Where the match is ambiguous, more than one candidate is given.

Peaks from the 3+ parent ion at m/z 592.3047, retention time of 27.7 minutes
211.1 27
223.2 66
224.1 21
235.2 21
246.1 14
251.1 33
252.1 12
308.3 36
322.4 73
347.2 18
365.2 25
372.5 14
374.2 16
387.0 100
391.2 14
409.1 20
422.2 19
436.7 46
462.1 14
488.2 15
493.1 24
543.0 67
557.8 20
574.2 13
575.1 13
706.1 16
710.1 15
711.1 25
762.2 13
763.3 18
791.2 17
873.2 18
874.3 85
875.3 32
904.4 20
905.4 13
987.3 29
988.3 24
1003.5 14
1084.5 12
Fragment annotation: 246.1 y2+ +VK, 347.2 y3+ +T, 791.2 y7+, 904.4 y8+ +L, 1003.5 y9+ +V, 763.3 y14++, 251.1 b2+ +HI, 308.3 b3+ +G, 409.1 b4+ +T, 322.4 b6++ +PH, 387.0 b7++ +E, 436.7 b8++ +V, 391.2 b4-H2O+, 488.2 b5-H2O+, 223.2 a2+, 493.1 b9++ or y9-H2O++, 557.8 b10++ or y10-H2O++, 905.4 y8+ M+1
Proposed peptide: HIGTPHEVLEEGQ(+0.98)TVK, very likely, 90%
Mods: deamidation on Q13
Chemical formula: C77H123N21O27
Monoisotopic mass: 1773.8897 Da
Share of listed intensity explained: 51%
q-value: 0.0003
From protein: Small ribosomal subunit protein bS1 homolog (ypfD, P38494)
Measured neutral mass: 1773.892 Da

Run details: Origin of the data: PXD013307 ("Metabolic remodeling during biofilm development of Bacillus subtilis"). The analysed material came from Bacillus subtilis subsp. subtilis NCIB 3610 = ATCC 6051 = DSM 10. Sample details: strain: NCIB 3610; material: pellicle biofilm cells; time: 28 h. Protein digestion was performed with trypsin. Precursor fragmentation: HCD. Fragment m/z values are accurate only to about 0.5.